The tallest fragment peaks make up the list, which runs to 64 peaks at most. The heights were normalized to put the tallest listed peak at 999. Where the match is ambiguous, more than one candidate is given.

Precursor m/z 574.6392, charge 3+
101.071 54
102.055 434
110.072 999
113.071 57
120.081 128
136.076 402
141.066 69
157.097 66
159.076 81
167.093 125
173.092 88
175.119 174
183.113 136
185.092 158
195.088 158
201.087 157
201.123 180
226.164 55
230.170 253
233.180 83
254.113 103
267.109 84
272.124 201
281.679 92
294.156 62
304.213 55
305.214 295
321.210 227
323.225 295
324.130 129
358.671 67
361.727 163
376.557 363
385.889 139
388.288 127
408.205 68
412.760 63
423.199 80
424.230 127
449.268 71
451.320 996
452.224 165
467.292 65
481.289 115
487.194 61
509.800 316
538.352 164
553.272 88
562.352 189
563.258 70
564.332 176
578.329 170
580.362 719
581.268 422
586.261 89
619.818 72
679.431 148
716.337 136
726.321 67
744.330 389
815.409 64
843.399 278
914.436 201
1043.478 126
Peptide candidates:
1. SAVGHEYVAEVEK(+304.21) - firm
Elemental formula: C70[13C]7H121N17[15N]2O25
Theoretical neutral mass: 1720.8957 Da
Precursor mass error: +0.1 ppm
Bond coverage: 9 of 12
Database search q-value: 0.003
Source protein: Hematopoietic lineage cell-specific protein (HCLS1, P14317)
Residues: 97-109
Taxon: Homo sapiens
Neutral mass: 1720.896 Da
Assignments:
101.071 54 n/a
102.055 434 imm(E)
110.072 999 imm(H)
113.071 57 n/a
120.081 128 n/a
136.076 402 imm(Y)
141.066 69 b2-H2O
157.097 66 int. VG
159.076 81 b2
167.093 125 int. GH-CO
173.092 88 int. AE-CO
175.119 174 n/a
183.113 136 n/a
185.092 158 n/a
195.088 158 int. GH
201.087 157 int. AE
201.123 180 n/a
226.164 55 y1^2
230.170 253 n/a
233.180 83 n/a
254.113 103 n/a
267.109 84 int. HE
272.124 201 n/a
281.679 92 y2-H2O^2
294.156 62 int. VGH
304.213 55 n/a
305.214 295 intact tag
321.210 227 n/a
323.225 295 n/a
324.130 129 int. GHE
358.671 67 n/a
361.727 163 n/a
376.557 363 n/a
385.889 139 n/a
388.288 127 n/a
408.205 68 n/a
412.760 63 n/a
423.199 80 int. VGHE
424.230 127 a5
449.268 71 n/a
451.320 996 y1
452.224 165 b5
467.292 65 n/a
481.289 115 n/a
487.194 61 int. GHEY
509.800 316 n/a
538.352 164 n/a
553.272 88 a6
562.352 189 y2-H2O
563.258 70 b6-H2O
564.332 176 n/a
578.329 170 n/a
580.362 719 y2
581.268 422 b6
586.261 89 n/a
619.818 72 n/a
679.431 148 y3
716.337 136 a7
726.321 67 b7-H2O
744.330 389 b7
815.409 64 a8
843.399 278 b8
914.436 201 b9
1043.478 126 b10

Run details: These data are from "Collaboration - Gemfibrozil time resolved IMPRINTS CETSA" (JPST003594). The sample was obtained from Homo sapiens. Digested with trypsin. These are HCD spectra acquired on Q Exactive.